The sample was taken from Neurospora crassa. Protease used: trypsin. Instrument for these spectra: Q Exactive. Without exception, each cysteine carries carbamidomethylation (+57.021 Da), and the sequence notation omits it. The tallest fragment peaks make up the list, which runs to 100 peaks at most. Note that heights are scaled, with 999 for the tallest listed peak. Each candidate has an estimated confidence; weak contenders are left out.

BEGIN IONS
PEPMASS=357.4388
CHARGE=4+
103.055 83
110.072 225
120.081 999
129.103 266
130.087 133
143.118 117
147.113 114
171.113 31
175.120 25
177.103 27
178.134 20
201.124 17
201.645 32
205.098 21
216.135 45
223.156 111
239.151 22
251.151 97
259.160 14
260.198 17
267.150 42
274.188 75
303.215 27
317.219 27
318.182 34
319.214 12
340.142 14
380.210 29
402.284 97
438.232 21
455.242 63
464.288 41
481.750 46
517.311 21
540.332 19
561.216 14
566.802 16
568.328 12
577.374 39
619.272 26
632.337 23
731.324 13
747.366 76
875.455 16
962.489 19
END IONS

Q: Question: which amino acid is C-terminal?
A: Lysine, i.e. K.

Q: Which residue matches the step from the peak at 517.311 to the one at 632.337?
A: The interval measures 115.026 and matches aspartate (D), residue mass 115.027.

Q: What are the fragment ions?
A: {"y1 +K": 147.11, "y2 +R": 303.22, "y3 +V": 402.28, "y3++": 201.65, "y4 +D": 517.31, "y4++": 259.16, "y5 +D": 632.34, "y6 +D": 747.37, "y7 +K": 875.46, "y7++": 438.23, "y8 +S": 962.49, "y8++": 481.75, "y10++ +GL": 566.80, "y1-H2O": 129.10, "y1-NH3": 130.09, "a2": 267.15, "int GL-CO": 143.12, "int GL": 171.11, "int FG-CO": 177.10, "int LS": 201.12, "int FG": 205.10, "int SK": 216.14, "int FGL": 318.18, "imm(F)": 120.08}

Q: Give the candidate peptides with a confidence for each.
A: FFGLSKDDDVRK (prob. 99%)

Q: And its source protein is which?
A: 40S ribosomal protein S6 (NCU08502, V5INQ2), residues 144 to 155.